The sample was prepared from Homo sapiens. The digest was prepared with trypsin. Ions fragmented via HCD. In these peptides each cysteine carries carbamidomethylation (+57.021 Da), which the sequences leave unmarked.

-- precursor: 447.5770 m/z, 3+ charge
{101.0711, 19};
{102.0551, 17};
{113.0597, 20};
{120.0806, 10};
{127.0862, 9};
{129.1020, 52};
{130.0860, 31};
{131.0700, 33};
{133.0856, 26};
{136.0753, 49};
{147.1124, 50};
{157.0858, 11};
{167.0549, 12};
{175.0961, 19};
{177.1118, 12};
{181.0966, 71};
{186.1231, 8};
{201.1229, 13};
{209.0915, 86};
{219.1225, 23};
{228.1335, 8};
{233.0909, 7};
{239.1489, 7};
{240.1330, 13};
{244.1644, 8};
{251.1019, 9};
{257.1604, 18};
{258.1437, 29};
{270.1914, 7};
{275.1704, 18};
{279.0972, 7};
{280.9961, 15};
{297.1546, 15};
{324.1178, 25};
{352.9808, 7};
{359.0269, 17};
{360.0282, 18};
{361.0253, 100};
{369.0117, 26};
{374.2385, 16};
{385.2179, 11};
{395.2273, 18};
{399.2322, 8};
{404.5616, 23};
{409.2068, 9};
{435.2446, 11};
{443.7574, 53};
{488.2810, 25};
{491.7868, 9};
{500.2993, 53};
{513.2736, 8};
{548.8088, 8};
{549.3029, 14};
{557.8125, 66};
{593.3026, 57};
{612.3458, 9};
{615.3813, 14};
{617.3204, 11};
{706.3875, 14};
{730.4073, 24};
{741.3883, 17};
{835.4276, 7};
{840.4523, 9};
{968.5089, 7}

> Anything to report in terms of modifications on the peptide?
No, none.

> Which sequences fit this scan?
EPDLRLENVQK
ID confidence: 99%

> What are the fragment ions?
| m/z | ion |
|---|---|
| 147.1124 | y1 |
| 275.1704 | y2 |
| 374.2385 | y3 |
| 488.2810 | y4 |
| 617.3204 | y5 |
| 730.4073 | y6 |
| 443.7574 | y7^2 |
| 500.2993 | y8^2 |
| 557.8125 | y9^2 |
| 404.5616 | y10^3 |
| 129.1020 | y1-H2O |
| 130.0860 | y1-NH3 |
| 257.1604 | y2-H2O |
| 258.1437 | y2-NH3 |
| 435.2446 | y7-NH3^2 |
| 491.7868 | y8-NH3^2 |
| 548.8088 | y9-H2O^2 |
| 549.3029 | y9-NH3^2 |
| 209.0915 | b2-H2O |
| 324.1178 | b3-H2O |
| 593.3026 | b5-H2O |
| 297.1546 | b5-H2O^2 |
| 706.3875 | b6-H2O |
| 835.4276 | b7-H2O |
| 102.0551 | a1 |
| 228.1335 | internal VQ |
| 270.1914 | internal LR |
| 385.2179 | internal DLR |
| 399.2322 | internal RLE |
| 513.2736 | internal RLEN |
| 101.0711 | imm. Q |